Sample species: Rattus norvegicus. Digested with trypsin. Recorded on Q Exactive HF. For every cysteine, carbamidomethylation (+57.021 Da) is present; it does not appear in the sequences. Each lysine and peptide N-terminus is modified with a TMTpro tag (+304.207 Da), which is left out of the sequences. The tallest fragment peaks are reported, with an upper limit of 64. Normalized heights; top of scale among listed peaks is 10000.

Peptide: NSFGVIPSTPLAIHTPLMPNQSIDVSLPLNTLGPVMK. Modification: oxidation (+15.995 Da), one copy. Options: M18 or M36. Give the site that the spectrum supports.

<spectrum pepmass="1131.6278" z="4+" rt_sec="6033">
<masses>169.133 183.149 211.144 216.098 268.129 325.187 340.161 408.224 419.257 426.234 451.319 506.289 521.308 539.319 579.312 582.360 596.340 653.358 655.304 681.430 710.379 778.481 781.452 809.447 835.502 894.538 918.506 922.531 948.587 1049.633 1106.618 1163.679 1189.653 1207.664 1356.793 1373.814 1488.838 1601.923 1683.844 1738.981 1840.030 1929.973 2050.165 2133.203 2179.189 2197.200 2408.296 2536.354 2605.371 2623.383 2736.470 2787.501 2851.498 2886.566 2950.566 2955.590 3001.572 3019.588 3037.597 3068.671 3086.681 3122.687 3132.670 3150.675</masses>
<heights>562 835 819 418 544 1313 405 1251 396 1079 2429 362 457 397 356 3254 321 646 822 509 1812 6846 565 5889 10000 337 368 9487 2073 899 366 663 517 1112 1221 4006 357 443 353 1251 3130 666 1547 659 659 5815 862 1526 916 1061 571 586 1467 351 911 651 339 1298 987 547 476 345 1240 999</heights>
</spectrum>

The fragment evidence, y4 at 778.481, y5 at 835.502 and b18 at 2197.200, agrees with M18 but not with M36. The site is M18, that is, NSFGVIPSTPLAIHTPLM[+15.9949]PNQSIDVSLPLNTLGPVMK.

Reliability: very high
Interpreted peaks:
183.149,IP-CO internal
211.144,IP internal
216.098,QS internal
325.187,PLN internal
340.161,PNQ internal
419.257,b1
426.234,PLNT internal
451.319,y1
506.289,b2
539.319,PLNTL internal
582.360,y2
596.340,PLNTLG internal
653.358,b3
655.304,PNQSID internal
681.430,y3
710.379,b4
778.481,y4
781.452,a5
809.447,b5
835.502,y5
894.538,a6
922.531,b6
948.587,y6
1049.633,y7
1106.618,b8
1163.679,y8
1189.653,b9-H2O
1207.664,b9
1356.793,y10-NH3
1373.814,y10
1488.838,b12
1601.923,b13
1738.981,b14
1840.030,b15
2050.165,b17
2133.203,b18-CH4SO
2179.189,b18-H2O
2197.200,b18
2408.296,b20
2536.354,b21
2605.371,b22-H2O
2623.383,b22
2736.470,b23
2787.501,b24-CH4SO
2851.498,b24
2886.566,b25-CH4SO
2950.566,b25
3019.588,b26-H2O
3037.597,b26
3086.681,b27-CH4SO
3122.687,a27
3132.670,b27-H2O
3150.675,b27